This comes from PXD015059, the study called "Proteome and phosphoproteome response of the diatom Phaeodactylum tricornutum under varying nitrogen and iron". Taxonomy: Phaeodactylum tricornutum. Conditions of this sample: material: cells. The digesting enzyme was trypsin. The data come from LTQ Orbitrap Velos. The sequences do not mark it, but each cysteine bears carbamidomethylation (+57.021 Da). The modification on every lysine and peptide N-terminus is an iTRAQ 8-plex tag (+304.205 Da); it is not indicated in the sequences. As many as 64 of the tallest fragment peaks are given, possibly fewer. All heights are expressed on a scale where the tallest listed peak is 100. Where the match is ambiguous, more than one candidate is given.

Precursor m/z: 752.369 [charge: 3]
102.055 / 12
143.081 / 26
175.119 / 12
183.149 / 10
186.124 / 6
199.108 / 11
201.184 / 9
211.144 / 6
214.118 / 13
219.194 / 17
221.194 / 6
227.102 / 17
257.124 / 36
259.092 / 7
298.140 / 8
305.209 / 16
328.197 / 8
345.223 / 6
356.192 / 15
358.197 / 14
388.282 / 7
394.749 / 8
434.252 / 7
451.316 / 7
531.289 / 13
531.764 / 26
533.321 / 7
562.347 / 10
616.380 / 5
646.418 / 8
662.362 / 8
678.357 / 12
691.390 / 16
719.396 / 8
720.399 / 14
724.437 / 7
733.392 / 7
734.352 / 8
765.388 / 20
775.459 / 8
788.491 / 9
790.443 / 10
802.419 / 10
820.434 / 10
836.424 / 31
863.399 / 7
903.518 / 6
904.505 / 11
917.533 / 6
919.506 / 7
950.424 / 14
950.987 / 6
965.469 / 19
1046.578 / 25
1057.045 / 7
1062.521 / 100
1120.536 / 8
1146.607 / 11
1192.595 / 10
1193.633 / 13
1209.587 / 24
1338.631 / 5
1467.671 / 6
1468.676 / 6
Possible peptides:
- Q[+0.9840]VEASVSEGLSESQAWSR | 90%
Modified residues: deamidation on Q1 | Elemental formula: C88[13C]7H151N26[15N]O36 | Calculated monoisotopic mass: 2254.1020 Da | Matched intensity: 18% | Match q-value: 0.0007 | From protein: Photosystem II CP47 reaction center protein (psbB, A0A6B9XNA4) | Residues whose order the peaks leave open: S7-E8, S13-S17
Annotated peaks: {"y1": 175.12, "y6": 734.35, "y7": 863.40, "y8": 950.42, "y10": 1120.54, "b1": 434.25, "b2": 533.32, "b3": 662.36, "b4": 733.39, "b5": 820.43, "b6": 919.51, "b9": 1192.60, "b5-18": 802.42, "imm E": 102.06, "tag ion": 305.21}